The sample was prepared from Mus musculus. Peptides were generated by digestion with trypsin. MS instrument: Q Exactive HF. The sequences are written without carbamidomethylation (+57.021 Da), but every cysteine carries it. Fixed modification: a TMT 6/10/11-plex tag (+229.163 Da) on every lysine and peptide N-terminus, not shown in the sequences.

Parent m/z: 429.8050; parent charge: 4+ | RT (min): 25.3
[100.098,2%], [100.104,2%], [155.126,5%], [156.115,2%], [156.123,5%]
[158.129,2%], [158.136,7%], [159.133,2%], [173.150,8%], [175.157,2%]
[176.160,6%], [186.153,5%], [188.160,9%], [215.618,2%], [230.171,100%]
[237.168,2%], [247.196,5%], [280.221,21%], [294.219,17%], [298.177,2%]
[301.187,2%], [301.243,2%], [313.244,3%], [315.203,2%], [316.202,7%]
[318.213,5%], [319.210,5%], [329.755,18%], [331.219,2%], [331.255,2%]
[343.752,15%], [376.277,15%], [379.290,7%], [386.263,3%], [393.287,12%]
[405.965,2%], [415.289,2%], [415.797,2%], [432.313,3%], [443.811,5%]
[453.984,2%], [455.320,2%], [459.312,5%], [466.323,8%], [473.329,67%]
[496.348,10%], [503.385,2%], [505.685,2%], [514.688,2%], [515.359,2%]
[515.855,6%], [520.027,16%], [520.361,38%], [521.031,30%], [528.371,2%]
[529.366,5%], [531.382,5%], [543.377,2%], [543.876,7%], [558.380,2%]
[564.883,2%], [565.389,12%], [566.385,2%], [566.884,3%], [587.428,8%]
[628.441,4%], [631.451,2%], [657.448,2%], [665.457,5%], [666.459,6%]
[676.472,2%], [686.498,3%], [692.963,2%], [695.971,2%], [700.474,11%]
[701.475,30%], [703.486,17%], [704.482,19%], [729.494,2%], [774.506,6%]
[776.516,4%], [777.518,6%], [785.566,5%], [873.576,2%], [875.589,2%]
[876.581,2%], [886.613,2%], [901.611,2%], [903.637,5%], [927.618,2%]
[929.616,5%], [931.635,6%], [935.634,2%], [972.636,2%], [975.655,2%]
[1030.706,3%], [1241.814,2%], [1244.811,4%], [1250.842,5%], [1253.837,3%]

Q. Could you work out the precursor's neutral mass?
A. The calculation (m/z − 1.00728) × 4 returns 1715.191 Da.

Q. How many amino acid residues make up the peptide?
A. Its length is 7 residues.

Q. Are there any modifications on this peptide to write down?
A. Nope.

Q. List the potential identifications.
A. KVVTKPK (almost certain)

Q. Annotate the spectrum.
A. 230.171 is whole tag, 237.168 is y2(2+), 294.219 is b1(2+), 343.752 is b2(2+), 376.277 is y1, 393.287 is b3(2+), 415.797 is y3(2+), 443.811 is b4(2+), 455.320 is y2-18, 466.323 is y4(2+), 473.329 is y2, 515.855 is y5(2+), 558.380 is VTK internal, 565.389 is y6(2+), 587.428 is b1, 657.448 is VVTK internal, 686.498 is b2, 785.566 is b3, 886.613 is b4, 931.635 is y4, 1030.706 is y5

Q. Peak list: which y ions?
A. y1, y2, y3, y4, y5 and y6.